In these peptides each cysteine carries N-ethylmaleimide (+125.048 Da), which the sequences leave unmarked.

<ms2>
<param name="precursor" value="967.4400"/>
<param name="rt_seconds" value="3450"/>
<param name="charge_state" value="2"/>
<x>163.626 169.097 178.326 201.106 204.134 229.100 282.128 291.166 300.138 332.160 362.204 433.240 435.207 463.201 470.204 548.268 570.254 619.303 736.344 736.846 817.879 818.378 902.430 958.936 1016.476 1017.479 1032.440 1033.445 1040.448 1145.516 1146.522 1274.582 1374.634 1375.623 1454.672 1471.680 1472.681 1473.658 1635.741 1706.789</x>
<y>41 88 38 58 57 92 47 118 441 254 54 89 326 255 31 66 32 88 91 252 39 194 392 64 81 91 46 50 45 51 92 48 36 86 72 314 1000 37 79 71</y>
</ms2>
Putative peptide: MPAYPTQENPWADAASGK (confidence 99%)
PTMs: none | Backbone bonds with an ion: 13 of 17 | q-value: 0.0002 | Protein's organism: Rhodotorula toruloides | Precursor neutral mass: 1932.865 Da | Residues the ladder does not order: M1-P2, T6-Q7, P10-W11, G17-K18
Peaks accounted for:
mz,ion
300.138,b3
902.430,y9
435.207,a4
1471.680,y14
463.201,b4
332.160,PAY internal
291.166,y3
229.100,b2
1017.479,y10 isotope
736.344,y14++
433.240,y5
169.097,PA internal
619.303,y7
1016.476,y10
548.268,y6
958.936,parent-NH3++
201.106,a2
204.134,y2
362.204,y4
1145.516,y11
1033.445,b9 isotope
282.128,b3-H2O
1032.440,b9
817.879,y15++
1374.634,y13
570.254,PTQEN internal
470.204,PWAD internal

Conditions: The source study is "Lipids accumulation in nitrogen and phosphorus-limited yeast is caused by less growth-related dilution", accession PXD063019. Species listed for the study: Yarrowia lipolytica and Rhodotorula toruloides. Recorded for this sample: strain: IFO0880; material: cells; method: label-free data-dependent acquisition, Orbitrap Fusion Lumos. Protease used: trypsin. Frag. method: HCD.